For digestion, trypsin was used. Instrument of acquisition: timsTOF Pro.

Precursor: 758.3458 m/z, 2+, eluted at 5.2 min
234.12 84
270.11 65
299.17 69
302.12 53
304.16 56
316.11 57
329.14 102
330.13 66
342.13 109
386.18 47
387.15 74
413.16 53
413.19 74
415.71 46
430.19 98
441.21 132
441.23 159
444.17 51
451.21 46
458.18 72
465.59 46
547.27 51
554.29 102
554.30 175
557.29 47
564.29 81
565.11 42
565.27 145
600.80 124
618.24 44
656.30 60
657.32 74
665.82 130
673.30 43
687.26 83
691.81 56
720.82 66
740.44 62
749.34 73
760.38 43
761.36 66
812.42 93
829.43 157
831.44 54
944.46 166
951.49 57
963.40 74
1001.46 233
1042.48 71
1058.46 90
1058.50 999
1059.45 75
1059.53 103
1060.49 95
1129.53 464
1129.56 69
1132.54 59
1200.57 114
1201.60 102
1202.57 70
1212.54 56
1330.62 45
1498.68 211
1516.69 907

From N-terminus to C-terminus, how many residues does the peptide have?
Peptide length = 14 residues.

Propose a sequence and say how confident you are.
GEEAAGGDQFIHER [almost certain]

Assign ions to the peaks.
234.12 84 unassigned
270.11 65 unassigned
299.17 69 unassigned
302.12 53 unassigned
304.16 56 y2+
316.11 57 b3+
329.14 102 unassigned
330.13 66 unassigned
342.13 109 unassigned
386.18 47 unassigned
387.15 74 b4+
413.16 53 unassigned
413.19 74 unassigned
415.71 46 unassigned
430.19 98 unassigned
441.21 132 y3+
441.23 159 unassigned
444.17 51 unassigned
451.21 46 unassigned
458.18 72 unassigned
465.59 46 unassigned
547.27 51 unassigned
554.29 102 unassigned
554.30 175 y4+
557.29 47 unassigned
564.29 81 unassigned
565.11 42 unassigned
565.27 145 y10++
600.80 124 y11++
618.24 44 unassigned
656.30 60 y12-H2O++
657.32 74 unassigned
665.82 130 unassigned
673.30 43 unassigned
687.26 83 b8+
691.81 56 unassigned
720.82 66 y13-H2O++
740.44 62 unassigned
749.34 73 p-H2O++
760.38 43 unassigned
761.36 66 unassigned
812.42 93 y6-NH3+
829.43 157 y6+
831.44 54 unassigned
944.46 166 y7+
951.49 57 unassigned
963.40 74 unassigned
1001.46 233 y8+
1042.48 71 unassigned
1058.46 90 unassigned
1058.50 999 y9+
1059.45 75 unassigned
1059.53 103 unassigned
1060.49 95 unassigned
1129.53 464 y10+
1129.56 69 unassigned
1132.54 59 unassigned
1200.57 114 y11+
1201.60 102 unassigned
1202.57 70 unassigned
1212.54 56 b12+
1330.62 45 unassigned
1498.68 211 unassigned
1516.69 907 unassigned

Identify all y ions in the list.
y2, y3, y4, y6, y7, y8, y9, y10 and y11.

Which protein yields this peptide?
5-hydroxymethyl-dUMP N-hydrolase (Dnph1, Q80VJ3), residues 55 to 68.

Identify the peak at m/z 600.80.
The annotation at m/z 600.80 is y11++, which stands for the last 11 residues (AAGGDQFIHER), charge 2+.